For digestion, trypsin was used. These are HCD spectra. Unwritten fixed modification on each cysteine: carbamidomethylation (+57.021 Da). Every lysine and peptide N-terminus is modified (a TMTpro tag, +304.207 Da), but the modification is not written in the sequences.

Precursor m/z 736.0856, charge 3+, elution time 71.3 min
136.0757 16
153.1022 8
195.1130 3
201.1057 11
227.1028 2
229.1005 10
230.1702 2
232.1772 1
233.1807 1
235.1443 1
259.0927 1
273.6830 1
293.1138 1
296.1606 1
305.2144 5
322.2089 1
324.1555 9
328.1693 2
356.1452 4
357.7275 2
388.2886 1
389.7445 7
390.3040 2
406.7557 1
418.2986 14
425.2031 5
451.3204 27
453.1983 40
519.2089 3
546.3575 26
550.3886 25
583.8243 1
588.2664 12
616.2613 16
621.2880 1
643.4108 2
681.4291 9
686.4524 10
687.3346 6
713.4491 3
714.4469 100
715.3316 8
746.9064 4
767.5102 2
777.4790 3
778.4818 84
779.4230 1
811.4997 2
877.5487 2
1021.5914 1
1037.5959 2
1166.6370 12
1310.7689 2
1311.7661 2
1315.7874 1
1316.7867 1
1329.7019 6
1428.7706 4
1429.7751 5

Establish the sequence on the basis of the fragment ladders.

Neutral mass 2205.235 Da (precursor m/z 736.0856, 3+).

Here is the y series, read from the C-terminus and starting from water plus a proton (19.018):
y1 451.3204: +432.3026 = K(+304.21)
y2 550.3886: +99.0682 = V
y3 681.4291: +131.0405 = M
y4 778.4818: +97.0527 = P
y5 877.5487: +99.0669 = V
End of the y ladder to MH+: 1328.69 = an unresolved gap

b series (read from the N-terminus; start 1.007, a proton):
b1 418.2986: +417.2913 = L/I with the terminal +304.21
b2 546.3575: +128.0589 = Q
b3 643.4108: +97.0533 = P
b4 714.4469: +71.0361 = A
b5 811.4997: +97.0528 = P
b7 1037.5959: +226.0962 = a gap (could be E + P, in either order)
b8 1166.6370: +129.0411 = E
b9 1329.7019: +163.0649 = Y
b10 1428.7706: +99.0687 = V

Result: LQPAP<gap 226.0962>EYVPMVK, incomplete where a mass is shown. Any L could be I.

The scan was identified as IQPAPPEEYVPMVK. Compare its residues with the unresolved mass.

226.0962: PE, 226.095 by calculation
Its calculated mass is 2205.236 Da, and the precursor gives 2205.235.

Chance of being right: 99%
Fragment matches: 451.3204 (y1) | 550.3886 (y2) | 681.4291 (y3) | 778.4818 (y4) | 389.7445 (y4++) | 877.5487 (y5) | 746.9064 (y10++) | 418.2986 (b1) | 546.3575 (b2) | 643.4108 (b3) | 714.4469 (b4) | 811.4997 (b5) | 1037.5959 (b7) | 1166.6370 (b8) | 1329.7019 (b9) | 1428.7706 (b10) | 390.3040 (a1) | 686.4524 (a4) | 195.1130 (int(PP)) | 201.1057 (int(PM-CO)) | 227.1028 (int(PE)) | 229.1005 (int(PM)) | 259.0927 (int(EE)) | 293.1138 (int(EY)) | 324.1555 (int(PPE)) | 328.1693 (int(VPM)) | 356.1452 (int(PEE)) | 453.1983 (int(PPEE)) | 519.2089 (int(PEEY)) | 616.2613 (int(PPEEY)) | 621.2880 (int(PAPPEE)) | 715.3316 (int(PPEEYV)) | 136.0757 (imm. Y) | 305.2144 (intact tag) | 1429.7751 (b10 iso1)